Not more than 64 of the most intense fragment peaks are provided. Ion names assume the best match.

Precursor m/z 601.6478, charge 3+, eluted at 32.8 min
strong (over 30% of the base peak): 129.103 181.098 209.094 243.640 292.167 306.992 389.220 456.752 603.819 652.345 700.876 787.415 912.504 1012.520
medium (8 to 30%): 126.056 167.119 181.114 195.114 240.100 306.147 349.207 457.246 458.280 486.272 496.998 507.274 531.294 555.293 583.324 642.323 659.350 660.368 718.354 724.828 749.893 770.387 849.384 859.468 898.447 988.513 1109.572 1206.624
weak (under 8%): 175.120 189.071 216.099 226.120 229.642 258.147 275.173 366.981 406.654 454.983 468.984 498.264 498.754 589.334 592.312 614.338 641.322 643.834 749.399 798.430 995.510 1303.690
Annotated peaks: y1-H2O 129.10, PP-CO internal 167.12, a2 181.10, PP internal 195.11, b2 209.09, PQ internal 226.12, y2-NH3 258.15, y2 275.17, PPP internal 292.17, b3 306.15, PPPP internal 389.22, PPPPP internal 486.27, y4 531.29, y9(2+) 555.29, PPPPPP internal 583.32, y10(2+) 603.82, PPPPPQ internal 614.34, y5-NH3 642.32, y11-NH3(2+) 643.83, y11(2+) 652.35, y5 659.35, y12(2+) 700.88, y13(2+) 749.40, y6-NH3 770.39, y6 787.42, y7-NH3 898.45, y8-NH3 995.51, y8 1012.52, y9 1109.57, y10 1206.62, y11 1303.69
Leading candidate: [Gln->pyro-Glu]-QPPPPPPPPQQQQQQK - 0.99
Mods: cyclisation to pyroglutamate on the N-terminus | Molecular formula: C81H123N23O24 | Monoisotopic mass: 1801.9111 Da | Explained intensity: 59% | Cleavages seen: 11 of 15 | Source protein: Protein Tob1 (TOB1, P50616) | Taxon: Homo sapiens | Precursor neutral mass: 1801.922 Da | Order not shown by the fragments: Q1-P2, P9-Q10, Q15-K16

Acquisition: Taxonomy: Homo sapiens. MS/MS fragmentation: HCD.